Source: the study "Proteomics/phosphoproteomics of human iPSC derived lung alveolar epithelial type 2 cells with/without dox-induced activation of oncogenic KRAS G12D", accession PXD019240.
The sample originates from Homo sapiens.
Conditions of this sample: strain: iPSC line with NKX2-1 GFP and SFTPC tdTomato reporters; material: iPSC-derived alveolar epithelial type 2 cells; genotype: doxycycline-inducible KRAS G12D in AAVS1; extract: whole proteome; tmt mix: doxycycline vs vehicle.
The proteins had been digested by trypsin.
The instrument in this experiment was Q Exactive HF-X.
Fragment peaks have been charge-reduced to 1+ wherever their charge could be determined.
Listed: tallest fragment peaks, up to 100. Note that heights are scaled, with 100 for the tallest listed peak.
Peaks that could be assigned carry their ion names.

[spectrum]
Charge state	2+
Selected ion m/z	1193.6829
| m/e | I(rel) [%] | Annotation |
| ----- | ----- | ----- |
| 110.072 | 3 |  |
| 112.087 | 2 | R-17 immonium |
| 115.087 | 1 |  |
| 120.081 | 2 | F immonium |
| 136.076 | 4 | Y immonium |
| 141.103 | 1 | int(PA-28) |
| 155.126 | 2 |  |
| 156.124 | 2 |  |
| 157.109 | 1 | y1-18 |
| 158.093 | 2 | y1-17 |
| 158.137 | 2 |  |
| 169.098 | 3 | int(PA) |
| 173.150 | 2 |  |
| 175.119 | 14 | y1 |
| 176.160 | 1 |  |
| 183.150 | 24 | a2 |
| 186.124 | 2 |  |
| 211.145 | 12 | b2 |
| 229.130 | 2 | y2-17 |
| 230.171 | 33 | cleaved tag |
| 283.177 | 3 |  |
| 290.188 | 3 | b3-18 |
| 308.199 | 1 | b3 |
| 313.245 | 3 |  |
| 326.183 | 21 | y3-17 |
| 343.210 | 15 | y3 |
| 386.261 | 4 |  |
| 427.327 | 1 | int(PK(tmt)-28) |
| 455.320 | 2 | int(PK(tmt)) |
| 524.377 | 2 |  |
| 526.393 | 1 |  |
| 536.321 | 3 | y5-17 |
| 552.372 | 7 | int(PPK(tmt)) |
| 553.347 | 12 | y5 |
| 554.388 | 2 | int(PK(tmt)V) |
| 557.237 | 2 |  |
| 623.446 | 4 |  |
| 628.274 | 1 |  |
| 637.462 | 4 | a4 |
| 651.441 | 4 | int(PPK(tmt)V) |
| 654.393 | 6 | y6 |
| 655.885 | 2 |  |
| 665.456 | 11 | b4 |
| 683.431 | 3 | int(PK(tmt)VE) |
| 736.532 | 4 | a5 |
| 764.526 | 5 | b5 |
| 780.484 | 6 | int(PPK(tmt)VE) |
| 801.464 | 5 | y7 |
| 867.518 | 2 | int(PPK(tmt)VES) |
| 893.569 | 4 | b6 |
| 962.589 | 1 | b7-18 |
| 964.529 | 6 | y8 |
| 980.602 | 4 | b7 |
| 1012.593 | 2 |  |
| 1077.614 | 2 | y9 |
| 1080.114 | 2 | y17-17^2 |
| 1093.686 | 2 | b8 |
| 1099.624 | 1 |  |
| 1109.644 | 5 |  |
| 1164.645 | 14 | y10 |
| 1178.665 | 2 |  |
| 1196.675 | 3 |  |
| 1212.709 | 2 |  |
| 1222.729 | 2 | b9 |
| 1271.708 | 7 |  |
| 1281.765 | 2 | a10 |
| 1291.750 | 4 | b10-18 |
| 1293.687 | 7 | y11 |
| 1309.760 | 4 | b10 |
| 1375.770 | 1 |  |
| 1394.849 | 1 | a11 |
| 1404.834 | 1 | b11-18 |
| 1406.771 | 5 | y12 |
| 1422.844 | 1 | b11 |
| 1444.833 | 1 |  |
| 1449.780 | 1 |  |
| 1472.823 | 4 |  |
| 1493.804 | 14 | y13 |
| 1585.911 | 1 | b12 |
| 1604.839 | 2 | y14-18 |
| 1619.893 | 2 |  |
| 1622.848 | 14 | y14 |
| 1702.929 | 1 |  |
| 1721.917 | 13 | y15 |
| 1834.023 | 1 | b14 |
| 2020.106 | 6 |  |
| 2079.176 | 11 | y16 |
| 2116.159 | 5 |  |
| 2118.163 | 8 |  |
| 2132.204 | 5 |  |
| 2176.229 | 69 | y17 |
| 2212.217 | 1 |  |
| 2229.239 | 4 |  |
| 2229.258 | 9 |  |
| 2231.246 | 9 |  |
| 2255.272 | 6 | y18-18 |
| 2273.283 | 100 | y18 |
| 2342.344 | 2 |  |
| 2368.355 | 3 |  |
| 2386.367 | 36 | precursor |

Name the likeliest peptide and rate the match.
LPPK(tmt)VESLESLYFTPIPAR
Confidence: very strong, 99%